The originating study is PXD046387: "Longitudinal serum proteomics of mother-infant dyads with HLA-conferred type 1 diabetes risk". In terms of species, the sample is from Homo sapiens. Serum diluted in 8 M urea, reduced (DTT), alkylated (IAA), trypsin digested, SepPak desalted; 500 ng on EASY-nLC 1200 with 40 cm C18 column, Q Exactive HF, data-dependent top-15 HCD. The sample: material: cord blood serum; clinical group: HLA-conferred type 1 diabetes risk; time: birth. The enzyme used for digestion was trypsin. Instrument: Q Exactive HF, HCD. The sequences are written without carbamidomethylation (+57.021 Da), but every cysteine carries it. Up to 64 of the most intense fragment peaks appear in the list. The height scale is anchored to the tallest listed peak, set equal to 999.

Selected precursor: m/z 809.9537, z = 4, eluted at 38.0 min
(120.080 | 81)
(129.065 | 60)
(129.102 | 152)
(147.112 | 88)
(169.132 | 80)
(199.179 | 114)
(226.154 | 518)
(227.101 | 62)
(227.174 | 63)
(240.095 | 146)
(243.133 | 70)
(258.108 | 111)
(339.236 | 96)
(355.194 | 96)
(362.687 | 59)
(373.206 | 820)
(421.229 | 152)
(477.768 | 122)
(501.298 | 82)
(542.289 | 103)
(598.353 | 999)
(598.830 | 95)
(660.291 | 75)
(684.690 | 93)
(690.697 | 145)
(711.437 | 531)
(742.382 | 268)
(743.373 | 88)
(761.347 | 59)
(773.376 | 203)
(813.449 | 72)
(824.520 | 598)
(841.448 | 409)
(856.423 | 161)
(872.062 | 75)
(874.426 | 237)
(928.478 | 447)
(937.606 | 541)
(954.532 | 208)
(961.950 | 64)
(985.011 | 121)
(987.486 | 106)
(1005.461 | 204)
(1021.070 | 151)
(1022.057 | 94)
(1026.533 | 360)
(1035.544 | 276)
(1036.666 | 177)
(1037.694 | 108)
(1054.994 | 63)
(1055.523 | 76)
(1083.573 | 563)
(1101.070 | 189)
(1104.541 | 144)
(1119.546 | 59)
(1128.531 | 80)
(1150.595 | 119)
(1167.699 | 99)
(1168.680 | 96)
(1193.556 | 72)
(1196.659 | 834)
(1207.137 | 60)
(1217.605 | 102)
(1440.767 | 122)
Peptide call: RVAEGTQVLELPFKGDDITMVLILPKPEK (confident)
Mods: none | Formula: C147H246N36O43S | Monoisotopic mass: 3235.7890 Da | Backbone bonds with an ion: 18 of 28 | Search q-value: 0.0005 | Protein match: Antithrombin-III (SERPINC1, P01008) | Residues: 294-322 | Precursor neutral mass: 3235.786 Da
Peak identities: 598.353 -> y5, 1196.659 -> b11, 373.206 -> y3, 824.520 -> y7, 1083.573 -> b10, 937.606 -> y8, 711.437 -> y6, 226.154 -> internal PK, 928.478 -> b17^2+, 841.448 -> b8, 1026.533 -> b19-18^2+, 1035.544 -> b19^2+, 742.382 -> b7, 954.532 -> b9, 1101.070 -> b20^2+, 1036.666 -> y9, 421.229 -> b8^2+, 129.102 -> y1-18, 1021.070 -> y18^2+, 240.095 -> internal AEG-18, 690.697 -> b19^3+, 477.768 -> b9^2+, 1440.767 -> b13, 985.011 -> b18^2+, 1150.595 -> b21^2+, 199.179 -> internal LI-28, 258.108 -> internal AEG, 542.289 -> b10^2+, 1167.699 -> y10, 339.236 -> internal LPK, 355.194 -> y3-18, 598.830 -> b11^2+, 147.112 -> y1, 501.298 -> y4, 120.080 -> b2-17^2+, 660.291 -> internal PFKGDD, 813.449 -> b15^2+, 243.133 -> internal LE, 227.174 -> internal LI, 227.101 -> internal PE, 1207.137 -> b22^2+, 362.687 -> b7-18^2+